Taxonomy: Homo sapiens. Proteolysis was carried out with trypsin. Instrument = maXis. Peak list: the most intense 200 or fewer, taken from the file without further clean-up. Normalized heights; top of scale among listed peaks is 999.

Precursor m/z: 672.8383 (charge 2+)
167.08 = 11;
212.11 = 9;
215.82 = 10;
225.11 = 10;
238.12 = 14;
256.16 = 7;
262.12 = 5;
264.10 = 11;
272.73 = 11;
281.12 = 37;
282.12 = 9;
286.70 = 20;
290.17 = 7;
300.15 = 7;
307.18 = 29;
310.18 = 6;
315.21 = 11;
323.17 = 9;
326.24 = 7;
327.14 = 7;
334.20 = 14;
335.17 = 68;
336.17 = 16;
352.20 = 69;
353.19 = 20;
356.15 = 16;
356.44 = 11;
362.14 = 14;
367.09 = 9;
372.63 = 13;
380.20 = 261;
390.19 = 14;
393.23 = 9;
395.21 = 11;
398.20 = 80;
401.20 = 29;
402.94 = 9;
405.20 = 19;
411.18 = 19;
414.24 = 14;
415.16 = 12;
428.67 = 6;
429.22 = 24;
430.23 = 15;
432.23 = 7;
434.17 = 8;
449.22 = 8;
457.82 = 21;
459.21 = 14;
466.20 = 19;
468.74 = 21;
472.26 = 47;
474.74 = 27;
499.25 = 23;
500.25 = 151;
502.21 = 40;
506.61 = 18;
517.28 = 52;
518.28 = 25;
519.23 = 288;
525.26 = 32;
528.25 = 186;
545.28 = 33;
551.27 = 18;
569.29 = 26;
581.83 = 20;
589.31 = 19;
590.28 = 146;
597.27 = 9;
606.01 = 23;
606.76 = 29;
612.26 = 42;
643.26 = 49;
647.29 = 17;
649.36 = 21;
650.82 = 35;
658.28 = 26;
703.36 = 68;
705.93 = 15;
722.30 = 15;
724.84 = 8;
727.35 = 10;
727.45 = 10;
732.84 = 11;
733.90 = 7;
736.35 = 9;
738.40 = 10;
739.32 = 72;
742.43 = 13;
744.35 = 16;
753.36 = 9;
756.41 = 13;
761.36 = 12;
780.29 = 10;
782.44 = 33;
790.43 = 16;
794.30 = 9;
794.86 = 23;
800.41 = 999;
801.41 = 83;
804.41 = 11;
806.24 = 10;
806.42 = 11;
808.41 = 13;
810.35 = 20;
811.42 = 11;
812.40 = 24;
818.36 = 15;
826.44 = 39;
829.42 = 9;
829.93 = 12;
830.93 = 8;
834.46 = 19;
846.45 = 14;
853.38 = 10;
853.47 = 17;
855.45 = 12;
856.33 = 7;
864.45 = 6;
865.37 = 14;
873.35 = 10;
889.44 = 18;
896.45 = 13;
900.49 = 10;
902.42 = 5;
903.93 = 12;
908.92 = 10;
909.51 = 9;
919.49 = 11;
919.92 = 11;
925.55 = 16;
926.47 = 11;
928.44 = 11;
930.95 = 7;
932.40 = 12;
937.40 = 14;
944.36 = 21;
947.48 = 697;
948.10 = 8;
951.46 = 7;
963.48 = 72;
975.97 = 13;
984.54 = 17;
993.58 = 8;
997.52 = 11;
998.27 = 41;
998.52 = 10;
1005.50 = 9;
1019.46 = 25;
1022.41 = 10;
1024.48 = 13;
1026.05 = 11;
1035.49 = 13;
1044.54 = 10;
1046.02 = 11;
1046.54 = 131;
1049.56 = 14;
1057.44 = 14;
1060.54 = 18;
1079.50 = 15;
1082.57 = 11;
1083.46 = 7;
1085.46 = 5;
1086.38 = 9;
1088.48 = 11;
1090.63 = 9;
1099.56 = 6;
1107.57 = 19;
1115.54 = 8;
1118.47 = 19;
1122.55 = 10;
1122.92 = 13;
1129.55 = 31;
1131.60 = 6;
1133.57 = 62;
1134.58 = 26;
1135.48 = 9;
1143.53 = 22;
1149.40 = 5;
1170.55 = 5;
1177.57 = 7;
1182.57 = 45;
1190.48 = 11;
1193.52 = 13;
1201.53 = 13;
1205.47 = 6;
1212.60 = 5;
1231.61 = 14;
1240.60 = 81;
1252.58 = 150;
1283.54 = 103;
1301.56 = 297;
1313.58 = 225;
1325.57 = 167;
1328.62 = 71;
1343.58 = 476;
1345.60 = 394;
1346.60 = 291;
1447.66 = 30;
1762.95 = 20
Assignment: (+57.02)-GPSVFPLAPC(+57.02)SR
Probability correct: 0.60
Measured neutral mass: 1343.662 Da
What each peak is: b2+ = 212.11; b3-H2O+ = 281.12; b4-H2O+ = 380.20; b4+ = 398.20; y4-NH3+ = 502.21; a5+ = 517.28; a5+ isotope = 518.28; y4+ = 519.23; b5+ = 545.28; y5+ = 590.28; y6+ = 703.36; y7+ = 800.41; y7+ isotope = 801.41; b8+ = 826.44; y8+ = 947.48; y9+ = 1046.54; y10+ = 1133.57; y10+ isotope = 1134.58; b11+ = 1170.55; y11-H2O+ = 1212.60